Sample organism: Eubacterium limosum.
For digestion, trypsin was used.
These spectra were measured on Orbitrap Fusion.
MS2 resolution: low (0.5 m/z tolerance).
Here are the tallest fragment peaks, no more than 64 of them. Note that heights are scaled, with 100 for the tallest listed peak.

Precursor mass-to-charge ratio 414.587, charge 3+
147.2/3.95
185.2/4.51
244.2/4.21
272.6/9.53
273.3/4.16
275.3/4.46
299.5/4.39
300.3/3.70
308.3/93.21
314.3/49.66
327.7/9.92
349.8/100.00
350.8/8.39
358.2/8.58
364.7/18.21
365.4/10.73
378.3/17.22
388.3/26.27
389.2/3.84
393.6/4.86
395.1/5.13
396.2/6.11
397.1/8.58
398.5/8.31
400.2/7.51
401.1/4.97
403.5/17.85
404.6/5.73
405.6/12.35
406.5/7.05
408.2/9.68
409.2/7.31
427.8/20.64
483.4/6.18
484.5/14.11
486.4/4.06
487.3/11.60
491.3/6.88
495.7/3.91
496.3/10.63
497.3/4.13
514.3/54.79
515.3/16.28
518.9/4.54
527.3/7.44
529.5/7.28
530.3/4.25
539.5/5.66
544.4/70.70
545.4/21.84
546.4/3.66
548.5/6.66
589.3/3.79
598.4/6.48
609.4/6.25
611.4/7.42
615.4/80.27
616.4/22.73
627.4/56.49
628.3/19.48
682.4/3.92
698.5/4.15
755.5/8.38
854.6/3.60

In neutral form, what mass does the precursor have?
M = (m/z − 1.00728) × 3 = 1240.739 Da.

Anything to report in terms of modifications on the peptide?
The answer is no.

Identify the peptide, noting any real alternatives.
1. LAESLIAGVLQK	99%

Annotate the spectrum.
349.8 b7++; 308.3 y6++; 615.4 y6; 544.4 y5; 627.4 b6; 514.3 b5; 314.3 b6++ or b3; 388.3 y3; 616.4 y6 isotope; 545.4 y5 isotope; 427.8 b9++; 628.3 b6 isotope; 364.7 y7++; 378.3 b8++; 515.3 b5 isotope; 484.5 b10++; 487.3 y4; 496.3 b5-H2O; 272.6 y5++; 755.5 b8; 529.5 y10++; 548.5 b11++; 598.4 y6-NH3; 609.4 b6-H2O; 185.2 b2; 275.3 y2; 244.2 y4++; 698.5 b7; 497.3 b5-H2O isotope; 147.2 y1; 389.2 y3 isotope; 854.6 b9